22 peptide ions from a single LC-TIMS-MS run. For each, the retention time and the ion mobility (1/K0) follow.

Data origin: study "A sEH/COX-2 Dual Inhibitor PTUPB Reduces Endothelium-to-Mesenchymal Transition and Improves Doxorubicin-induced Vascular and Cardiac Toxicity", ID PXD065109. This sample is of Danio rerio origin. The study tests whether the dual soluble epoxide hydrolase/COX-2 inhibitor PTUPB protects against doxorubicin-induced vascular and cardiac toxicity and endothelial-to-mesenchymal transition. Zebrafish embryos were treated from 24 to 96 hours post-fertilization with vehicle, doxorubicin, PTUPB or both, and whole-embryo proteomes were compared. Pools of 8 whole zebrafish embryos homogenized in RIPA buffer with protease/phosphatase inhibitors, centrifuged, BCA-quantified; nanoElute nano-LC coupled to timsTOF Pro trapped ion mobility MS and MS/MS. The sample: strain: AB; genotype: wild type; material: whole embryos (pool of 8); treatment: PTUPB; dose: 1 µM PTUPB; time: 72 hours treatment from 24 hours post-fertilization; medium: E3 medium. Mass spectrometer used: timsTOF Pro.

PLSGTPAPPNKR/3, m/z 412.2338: 21.6 min, 1/K0 0.708
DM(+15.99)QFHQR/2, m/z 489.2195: 15.2 min, 1/K0 0.788
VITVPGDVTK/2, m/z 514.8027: 51.1 min, 1/K0 0.816
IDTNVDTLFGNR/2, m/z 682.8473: 59.4 min, 1/K0 0.919
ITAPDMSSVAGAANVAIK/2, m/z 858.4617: 56.9 min, 1/K0 1.072
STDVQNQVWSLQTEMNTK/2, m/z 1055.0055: 57.0 min, 1/K0 1.146
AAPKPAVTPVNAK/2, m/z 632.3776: 22.8 min, 1/K0 1.021
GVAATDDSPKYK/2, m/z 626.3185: 20.1 min, 1/K0 0.939
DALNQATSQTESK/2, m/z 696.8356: 22.2 min, 1/K0 0.937
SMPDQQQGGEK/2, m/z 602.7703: 17.0 min, 1/K0 0.828
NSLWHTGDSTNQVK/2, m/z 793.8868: 27.0 min, 1/K0 1.007
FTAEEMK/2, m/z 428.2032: 23.5 min, 1/K0 0.752
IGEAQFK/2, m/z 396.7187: 23.8 min, 1/K0 0.719
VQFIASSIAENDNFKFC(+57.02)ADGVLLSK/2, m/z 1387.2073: 67.9 min, 1/K0 1.428
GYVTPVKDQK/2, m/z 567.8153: 20.8 min, 1/K0 0.869
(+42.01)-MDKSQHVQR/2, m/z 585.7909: 18.2 min, 1/K0 0.864
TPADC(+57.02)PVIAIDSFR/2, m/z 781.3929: 63.5 min, 1/K0 0.995
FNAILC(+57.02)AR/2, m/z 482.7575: 34.2 min, 1/K0 0.806
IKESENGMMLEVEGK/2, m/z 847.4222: 63.0 min, 1/K0 1.052
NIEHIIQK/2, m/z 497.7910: 25.2 min, 1/K0 0.804
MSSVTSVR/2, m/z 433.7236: 22.0 min, 1/K0 0.759
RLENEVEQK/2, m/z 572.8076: 18.9 min, 1/K0 0.858